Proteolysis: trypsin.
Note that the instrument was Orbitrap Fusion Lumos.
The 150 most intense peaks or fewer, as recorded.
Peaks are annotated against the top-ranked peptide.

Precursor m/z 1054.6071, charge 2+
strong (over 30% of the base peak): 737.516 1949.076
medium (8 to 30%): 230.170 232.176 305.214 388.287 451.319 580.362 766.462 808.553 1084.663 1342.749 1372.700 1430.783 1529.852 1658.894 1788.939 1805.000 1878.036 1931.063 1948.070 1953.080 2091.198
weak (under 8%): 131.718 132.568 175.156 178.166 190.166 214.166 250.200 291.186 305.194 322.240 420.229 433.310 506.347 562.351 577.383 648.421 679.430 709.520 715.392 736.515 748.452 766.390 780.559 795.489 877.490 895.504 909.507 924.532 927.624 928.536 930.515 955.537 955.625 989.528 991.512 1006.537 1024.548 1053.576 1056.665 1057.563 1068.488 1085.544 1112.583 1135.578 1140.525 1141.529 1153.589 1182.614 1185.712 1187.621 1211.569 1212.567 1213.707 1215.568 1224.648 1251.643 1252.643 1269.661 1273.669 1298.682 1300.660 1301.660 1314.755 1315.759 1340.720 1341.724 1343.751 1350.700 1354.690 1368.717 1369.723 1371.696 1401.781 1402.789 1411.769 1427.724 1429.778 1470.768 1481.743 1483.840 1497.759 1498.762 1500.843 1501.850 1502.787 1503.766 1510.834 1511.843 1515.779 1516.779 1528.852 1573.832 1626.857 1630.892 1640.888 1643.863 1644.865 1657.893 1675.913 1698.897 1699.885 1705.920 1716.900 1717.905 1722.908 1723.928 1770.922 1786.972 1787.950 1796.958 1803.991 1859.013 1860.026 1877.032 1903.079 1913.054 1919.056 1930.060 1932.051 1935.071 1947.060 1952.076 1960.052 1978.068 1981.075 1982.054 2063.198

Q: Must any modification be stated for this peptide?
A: Yes, it bears a TMTpro tag on the N-terminus, a TMTpro tag on K1 and a TMTpro tag on K10.

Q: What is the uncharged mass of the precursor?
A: In daltons, 2107.200, from (m/z − 1.00728) × 2.

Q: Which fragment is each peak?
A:
451.319: y1
580.362: y2
679.430: y3
766.462: y4
895.504: y5
1024.548: y6
1153.589: y7
1300.660: y8
1371.696: y9
737.516: b1
808.553: b2
955.625: b3
1084.663: b4
1213.707: b5
1342.749: b6
1429.778: b7
715.392: b7^2
1528.852: b8
1657.893: b9
433.310: y1-H2O
562.351: y2-H2O
748.452: y4-H2O
877.490: y5-H2O
1006.537: y6-H2O
1135.578: y7-H2O
1411.769: b7-H2O
1510.834: b8-H2O
709.520: a1
780.559: a2
927.624: a3
1056.665: a4
1185.712: a5
1314.755: a6
1401.781: a7
305.214: tag ion
1343.751: b6 M+1

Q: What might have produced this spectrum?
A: [TMTpro]-K[TMTpro]AFEEESVEK[TMTpro]
Probability correct: 0.99

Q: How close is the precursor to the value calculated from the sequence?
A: The mass error is +0.7 ppm, as the calculated m/z is 1054.6064.

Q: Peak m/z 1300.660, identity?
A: The peak at m/z 1300.660 belongs to y8, i.e. the last 8 residues (FEEESVEK), charge 1+.